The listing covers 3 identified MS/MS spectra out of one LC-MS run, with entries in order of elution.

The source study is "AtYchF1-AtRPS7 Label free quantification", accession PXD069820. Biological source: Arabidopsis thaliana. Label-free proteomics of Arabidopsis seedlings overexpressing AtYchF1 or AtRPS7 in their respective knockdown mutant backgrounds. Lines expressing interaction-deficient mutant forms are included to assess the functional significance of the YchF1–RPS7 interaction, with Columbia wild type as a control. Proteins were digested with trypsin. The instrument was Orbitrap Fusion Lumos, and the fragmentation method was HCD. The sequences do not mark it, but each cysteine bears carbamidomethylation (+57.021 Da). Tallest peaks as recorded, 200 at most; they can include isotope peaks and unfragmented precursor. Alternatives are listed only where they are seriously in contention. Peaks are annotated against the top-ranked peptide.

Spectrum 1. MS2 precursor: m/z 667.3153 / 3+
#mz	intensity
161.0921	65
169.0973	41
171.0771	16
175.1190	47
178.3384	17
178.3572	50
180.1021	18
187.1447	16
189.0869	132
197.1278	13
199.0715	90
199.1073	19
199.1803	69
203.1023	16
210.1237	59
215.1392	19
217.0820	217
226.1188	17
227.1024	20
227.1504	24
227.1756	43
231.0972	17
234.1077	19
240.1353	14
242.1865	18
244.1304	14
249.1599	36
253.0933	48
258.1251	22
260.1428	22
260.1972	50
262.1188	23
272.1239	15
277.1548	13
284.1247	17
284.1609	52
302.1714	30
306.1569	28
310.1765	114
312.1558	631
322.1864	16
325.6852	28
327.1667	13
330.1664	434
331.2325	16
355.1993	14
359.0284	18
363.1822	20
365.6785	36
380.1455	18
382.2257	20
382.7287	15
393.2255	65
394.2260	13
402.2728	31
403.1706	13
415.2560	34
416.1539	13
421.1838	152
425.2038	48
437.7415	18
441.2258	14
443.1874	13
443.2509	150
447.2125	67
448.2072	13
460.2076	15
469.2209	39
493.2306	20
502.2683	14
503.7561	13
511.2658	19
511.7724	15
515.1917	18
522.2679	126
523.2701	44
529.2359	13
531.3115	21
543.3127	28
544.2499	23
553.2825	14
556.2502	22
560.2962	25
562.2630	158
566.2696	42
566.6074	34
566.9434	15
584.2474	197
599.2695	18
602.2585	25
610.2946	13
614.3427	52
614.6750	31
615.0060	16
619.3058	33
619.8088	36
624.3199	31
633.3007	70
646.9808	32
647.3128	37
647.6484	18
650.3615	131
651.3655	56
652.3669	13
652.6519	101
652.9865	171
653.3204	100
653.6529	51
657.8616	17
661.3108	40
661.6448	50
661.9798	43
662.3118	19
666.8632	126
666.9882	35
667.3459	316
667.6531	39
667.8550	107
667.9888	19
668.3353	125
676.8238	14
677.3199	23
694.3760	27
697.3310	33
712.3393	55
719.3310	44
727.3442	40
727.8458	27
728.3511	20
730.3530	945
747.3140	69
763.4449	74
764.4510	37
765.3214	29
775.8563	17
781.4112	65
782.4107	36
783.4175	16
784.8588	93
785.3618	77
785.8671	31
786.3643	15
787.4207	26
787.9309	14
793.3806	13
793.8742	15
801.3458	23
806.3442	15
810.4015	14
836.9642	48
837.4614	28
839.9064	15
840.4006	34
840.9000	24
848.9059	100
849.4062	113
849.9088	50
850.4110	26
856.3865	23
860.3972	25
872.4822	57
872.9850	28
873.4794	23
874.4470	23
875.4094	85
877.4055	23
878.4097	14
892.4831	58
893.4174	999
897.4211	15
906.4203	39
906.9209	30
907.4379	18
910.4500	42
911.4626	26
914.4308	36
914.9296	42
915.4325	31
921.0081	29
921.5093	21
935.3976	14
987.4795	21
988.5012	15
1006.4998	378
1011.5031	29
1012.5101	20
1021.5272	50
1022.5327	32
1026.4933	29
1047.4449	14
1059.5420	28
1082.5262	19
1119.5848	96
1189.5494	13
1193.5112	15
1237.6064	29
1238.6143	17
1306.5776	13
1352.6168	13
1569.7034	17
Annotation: 161.0921 [a(2)] | 171.0771 [b(2)-18] | 189.0869 [b(2)] | 242.1865 [y(2)-18] | 260.1972 [y(2)] | 272.1239 [internal EAA] | 331.2325 [y(3)] | 355.1993 [internal PEK] | 380.1455 [internal ESY] | 402.2728 [y(4)] | 447.2125 [y(8)-17^2] | 531.3115 [y(5)] | 599.2695 [internal PEKDE] | 661.3108 [precursor-18^3] | 661.6448 [precursor-18^3 13C] | 661.9798 [precursor-18^3 13C2] | 662.3118 [precursor-18^3 13C3] | 694.3760 [y(6)] | 781.4112 [y(7)] | 782.4107 [y(7) 13C] | 783.4175 [y(7) 13C2] | 784.8588 [y(14)-17^2] | 785.3618 [y(14)-17^2 13C] | 785.8671 [y(14)-17^2 13C2] | 786.3643 [y(14)-17^2 13C3] | 793.3806 [y(14)^2] | 893.4174 [y(8)-17] | 897.4211 [y(16)-18^2] | 906.4203 [y(16)^2] | 906.9209 [y(16)^2 13C] | 910.4500 [y(8)] | 1011.5031 [y(9)] | 1012.5101 [y(9) 13C] | 1082.5262 [y(10)]
Top hit: TSPEKDEMATESYEAAIK (0.90)
Intensity explained: 20% | Cleavages seen: 11 of 17

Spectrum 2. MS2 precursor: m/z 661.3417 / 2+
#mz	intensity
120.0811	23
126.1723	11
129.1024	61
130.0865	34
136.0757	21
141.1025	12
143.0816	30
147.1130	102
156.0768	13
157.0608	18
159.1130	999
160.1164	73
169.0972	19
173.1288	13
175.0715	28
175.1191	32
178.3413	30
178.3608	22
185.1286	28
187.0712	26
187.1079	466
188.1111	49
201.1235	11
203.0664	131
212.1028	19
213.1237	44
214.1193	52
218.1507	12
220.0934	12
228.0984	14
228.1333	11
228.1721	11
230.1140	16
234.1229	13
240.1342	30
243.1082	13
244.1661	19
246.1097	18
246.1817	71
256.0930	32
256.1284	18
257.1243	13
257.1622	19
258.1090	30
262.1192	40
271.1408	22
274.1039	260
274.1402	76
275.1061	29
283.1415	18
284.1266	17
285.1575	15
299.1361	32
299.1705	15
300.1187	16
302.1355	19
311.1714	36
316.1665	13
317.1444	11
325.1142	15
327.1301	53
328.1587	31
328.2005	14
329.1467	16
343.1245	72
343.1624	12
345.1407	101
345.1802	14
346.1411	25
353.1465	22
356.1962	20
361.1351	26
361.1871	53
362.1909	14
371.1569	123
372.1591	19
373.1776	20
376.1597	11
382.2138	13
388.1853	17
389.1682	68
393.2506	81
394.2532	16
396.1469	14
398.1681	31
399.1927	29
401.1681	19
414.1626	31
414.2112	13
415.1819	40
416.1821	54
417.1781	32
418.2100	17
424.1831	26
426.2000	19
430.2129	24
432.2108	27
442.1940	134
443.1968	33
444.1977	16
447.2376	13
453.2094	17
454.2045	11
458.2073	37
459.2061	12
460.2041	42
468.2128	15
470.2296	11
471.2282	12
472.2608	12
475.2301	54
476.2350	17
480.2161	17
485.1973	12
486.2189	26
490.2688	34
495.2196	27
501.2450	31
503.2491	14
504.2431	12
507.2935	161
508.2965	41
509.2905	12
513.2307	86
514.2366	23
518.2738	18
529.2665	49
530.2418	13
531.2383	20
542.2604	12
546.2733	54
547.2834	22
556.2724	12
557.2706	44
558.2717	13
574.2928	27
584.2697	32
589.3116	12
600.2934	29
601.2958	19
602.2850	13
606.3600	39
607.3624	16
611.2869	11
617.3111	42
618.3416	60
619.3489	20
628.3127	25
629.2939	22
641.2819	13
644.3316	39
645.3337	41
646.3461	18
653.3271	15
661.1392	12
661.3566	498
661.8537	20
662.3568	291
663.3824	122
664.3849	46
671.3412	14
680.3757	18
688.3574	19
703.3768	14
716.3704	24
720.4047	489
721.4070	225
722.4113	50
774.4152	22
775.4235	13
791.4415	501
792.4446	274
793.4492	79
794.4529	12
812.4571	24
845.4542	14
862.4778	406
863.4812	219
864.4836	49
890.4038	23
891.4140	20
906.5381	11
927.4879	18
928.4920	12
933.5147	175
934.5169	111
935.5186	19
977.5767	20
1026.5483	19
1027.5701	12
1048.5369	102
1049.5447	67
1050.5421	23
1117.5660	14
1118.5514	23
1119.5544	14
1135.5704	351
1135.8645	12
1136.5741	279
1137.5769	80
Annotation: 120.0811 [Imm-F] | 129.1024 [y(1)-18] | 130.0865 [y(1)-17] | 143.0816 [internal AA] | 147.1130 [y(1)] | 159.1130 [a(2)] | 160.1164 [a(2) 13C] | 169.0972 [b(2)-18] | 175.0715 [internal SD-28] | 187.0712 [internal DA] | 187.1079 [b(2)] | 188.1111 [b(2) 13C] | 203.0664 [internal SD] | 214.1193 [internal VN] | 228.1721 [y(2)-18] | 234.1229 [internal NF-28] | 246.1817 [y(2)] | 256.0930 [internal SDA-18] | 256.1284 [b(3)-18] | 257.1243 [internal AAGG] | 258.1090 [internal DAA] | 262.1192 [internal NF] | 271.1408 [internal GVN] | 274.1039 [internal SDA] | 274.1402 [b(3)] | 275.1061 [internal SDA 13C] | 284.1266 [internal VSD-18] | 285.1575 [internal AGGV] | 302.1355 [internal VSD] | 329.1467 [internal DAAA] | 345.1407 [internal SDAA] | 346.1411 [internal SDAA 13C] | 361.1871 [internal VNF] | 362.1909 [internal VNF 13C] | 371.1569 [b(4)-18] | 372.1591 [b(4)-18 13C] | 389.1682 [b(4)] | 393.2506 [y(3)] | 394.2532 [y(3) 13C] | 418.2100 [internal GVNF] | 432.2108 [a(5)] | 442.1940 [b(5)-18] | 443.1968 [b(5)-18 13C] | 444.1977 [b(5)-18 13C2] | 460.2041 [b(5)] | 490.2688 [y(4)-17] | 503.2491 [a(6)] | 507.2935 [y(4)] | 508.2965 [y(4) 13C] | 513.2307 [b(6)-18] | 514.2366 [b(6)-18 13C] | 531.2383 [b(6)] | 584.2697 [b(7)-18] | 606.3600 [y(5)] | 607.3624 [y(5) 13C] | 663.3824 [y(6)] | 664.3849 [y(6) 13C] | 703.3768 [y(7)-17] | 720.4047 [y(7)] | 721.4070 [y(7) 13C] | 722.4113 [y(7) 13C2] | 774.4152 [y(8)-17] | 775.4235 [y(8)-17 13C] | 791.4415 [y(8)] | 792.4446 [y(8) 13C] | 793.4492 [y(8) 13C2] | 794.4529 [y(8) 13C3] | 845.4542 [y(9)-17] | 862.4778 [y(9)] | 863.4812 [y(9) 13C] | 864.4836 [y(9) 13C2] | 933.5147 [y(10)] | 934.5169 [y(10) 13C] | 935.5186 [y(10) 13C2] | 1048.5369 [y(11)] | 1049.5447 [y(11) 13C] | 1050.5421 [y(11) 13C2] | 1117.5660 [y(12)-18] | 1118.5514 [y(12)-17] | 1119.5544 [y(12)-17 13C] | 1135.5704 [y(12)] | 1136.5741 [y(12) 13C] | 1137.5769 [y(12) 13C2]
Top hit: SVSDAAAGGVNFVK (0.99)
Intensity explained: 70% | Cleavages seen: 12 of 13

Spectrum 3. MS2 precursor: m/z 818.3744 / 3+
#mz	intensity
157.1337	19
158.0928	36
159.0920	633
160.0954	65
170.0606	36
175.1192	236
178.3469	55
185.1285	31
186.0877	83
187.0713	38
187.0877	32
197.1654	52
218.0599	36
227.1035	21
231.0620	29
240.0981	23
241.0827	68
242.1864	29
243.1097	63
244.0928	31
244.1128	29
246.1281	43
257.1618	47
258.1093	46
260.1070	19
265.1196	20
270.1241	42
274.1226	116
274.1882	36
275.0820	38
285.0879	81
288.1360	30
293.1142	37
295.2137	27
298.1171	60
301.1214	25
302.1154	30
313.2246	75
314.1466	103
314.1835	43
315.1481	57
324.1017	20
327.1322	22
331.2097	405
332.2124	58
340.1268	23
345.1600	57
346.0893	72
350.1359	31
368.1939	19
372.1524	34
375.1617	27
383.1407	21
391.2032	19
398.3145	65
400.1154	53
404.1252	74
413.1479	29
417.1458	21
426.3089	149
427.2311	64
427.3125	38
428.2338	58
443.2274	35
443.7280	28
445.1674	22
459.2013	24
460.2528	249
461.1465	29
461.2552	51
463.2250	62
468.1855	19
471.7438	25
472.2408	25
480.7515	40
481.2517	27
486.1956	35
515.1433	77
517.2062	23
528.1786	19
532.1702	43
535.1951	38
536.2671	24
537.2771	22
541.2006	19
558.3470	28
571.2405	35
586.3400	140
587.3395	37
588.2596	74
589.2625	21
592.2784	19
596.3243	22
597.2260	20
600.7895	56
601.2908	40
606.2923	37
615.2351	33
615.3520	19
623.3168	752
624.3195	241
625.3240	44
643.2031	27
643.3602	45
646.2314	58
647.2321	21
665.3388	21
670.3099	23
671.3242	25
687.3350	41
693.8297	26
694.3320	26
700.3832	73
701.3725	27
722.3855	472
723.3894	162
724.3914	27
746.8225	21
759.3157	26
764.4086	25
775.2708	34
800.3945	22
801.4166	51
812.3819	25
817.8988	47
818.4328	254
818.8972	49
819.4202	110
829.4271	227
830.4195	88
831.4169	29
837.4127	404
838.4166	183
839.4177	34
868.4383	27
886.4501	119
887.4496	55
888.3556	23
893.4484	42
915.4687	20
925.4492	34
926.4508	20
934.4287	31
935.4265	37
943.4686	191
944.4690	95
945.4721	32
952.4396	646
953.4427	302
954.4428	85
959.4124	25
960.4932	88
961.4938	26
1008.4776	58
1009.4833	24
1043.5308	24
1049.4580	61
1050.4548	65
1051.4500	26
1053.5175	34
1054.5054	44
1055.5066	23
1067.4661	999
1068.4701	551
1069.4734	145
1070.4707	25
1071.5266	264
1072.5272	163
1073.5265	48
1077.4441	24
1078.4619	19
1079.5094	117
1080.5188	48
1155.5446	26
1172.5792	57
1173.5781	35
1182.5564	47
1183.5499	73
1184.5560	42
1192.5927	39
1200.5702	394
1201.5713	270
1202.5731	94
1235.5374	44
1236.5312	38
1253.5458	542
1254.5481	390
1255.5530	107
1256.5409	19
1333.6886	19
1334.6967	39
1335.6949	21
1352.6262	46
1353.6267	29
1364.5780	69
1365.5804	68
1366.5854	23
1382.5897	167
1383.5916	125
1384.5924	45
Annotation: 157.1337 [internal LA-28] | 158.0928 [y(1)-17] | 159.0920 [Imm-W] | 160.0954 [Imm-W 13C] | 175.1192 [y(1)] | 185.1285 [internal LA] | 186.0877 [internal GQ] | 187.0713 [internal GE] | 218.0599 [internal CG] | 231.0620 [internal DD] | 240.0981 [internal QE-18] | 242.1864 [b(2)] | 243.1097 [internal GGQ] | 244.0928 [internal GGE] | 246.1281 [internal LC-28] | 257.1618 [y(2)-17] | 258.1093 [internal QE] | 265.1196 [internal YE-28] | 274.1226 [internal LC] | 274.1882 [y(2)] | 275.0820 [internal CGG] | 293.1142 [internal YE] | 295.2137 [b(3)-18] | 302.1154 [internal WD] | 313.2246 [b(3)] | 314.1835 [y(3)-17] | 331.2097 [y(3)] | 332.2124 [y(3) 13C] | 345.1600 [internal ALC] | 346.0893 [internal DDD] | 350.1359 [internal YEG] | 372.1524 [internal EGGQ] | 398.3145 [a(4)] | 404.1252 [internal CGGE] | 426.3089 [b(4)] | 427.3125 [b(4) 13C] | 443.2274 [y(4)-17] | 460.2528 [y(4)] | 461.2552 [y(4) 13C] | 472.2408 [b(10)^2] | 532.1702 [internal WDDD] | 536.2671 [b(11)^2] | 558.3470 [a(5)] | 586.3400 [b(5)] | 587.3395 [b(5) 13C] | 592.2784 [b(12)-17^2] | 600.7895 [b(12)^2] | 601.2908 [b(12)^2 13C] | 606.2923 [y(5)-17] | 623.3168 [y(5)] | 624.3195 [y(5) 13C] | 625.3240 [y(5) 13C2] | 643.3602 [b(6)] | 693.8297 [b(13)^2] | 694.3320 [b(13)^2 13C] | 700.3832 [b(7)] | 722.3855 [y(6)] | 723.3894 [y(6) 13C] | 724.3914 [y(6) 13C2] | 746.8225 [y(12)-18^2] | 829.4271 [b(8)] | 837.4127 [y(7)] | 838.4166 [y(7) 13C] | 839.4177 [y(7) 13C2] | 868.4383 [b(9)-18] | 886.4501 [b(9)] | 887.4496 [b(9) 13C] | 915.4687 [a(10)] | 934.4287 [y(8)-18] | 935.4265 [y(8)-18 13C] | 943.4686 [b(10)] | 944.4690 [b(10) 13C] | 945.4721 [b(10) 13C2] | 952.4396 [y(8)] | 953.4427 [y(8) 13C] | 954.4428 [y(8) 13C2] | 1043.5308 [a(11)] | 1049.4580 [y(9)-18] | 1050.4548 [y(9)-18 13C] | 1051.4500 [y(9)-18 13C2] | 1053.5175 [b(11)-18] | 1054.5054 [b(11)-17] | 1055.5066 [b(11)-17 13C] | 1067.4661 [y(9)] | 1068.4701 [y(9) 13C] | 1069.4734 [y(9) 13C2] | 1070.4707 [y(9) 13C3] | 1071.5266 [b(11)] | 1072.5272 [b(11) 13C] | 1073.5265 [b(11) 13C2] | 1172.5792 [a(12)] | 1173.5781 [a(12) 13C] | 1182.5564 [b(12)-18] | 1183.5499 [b(12)-17] | 1184.5560 [b(12)-17 13C] | 1200.5702 [b(12)] | 1201.5713 [b(12) 13C] | 1202.5731 [b(12) 13C2] | 1235.5374 [y(10)-18] | 1236.5312 [y(10)-18 13C] | 1253.5458 [y(10)] | 1254.5481 [y(10) 13C] | 1255.5530 [y(10) 13C2] | 1364.5780 [y(11)-18] | 1365.5804 [y(11)-18 13C] | 1366.5854 [y(11)-18 13C2] | 1382.5897 [y(11)] | 1383.5916 [y(11) 13C] | 1384.5924 [y(11) 13C2]
Top hit: KLALCGGEGGQEWDDDVYEGVR (0.99)
Intensity explained: 78% | Cleavages seen: 20 of 21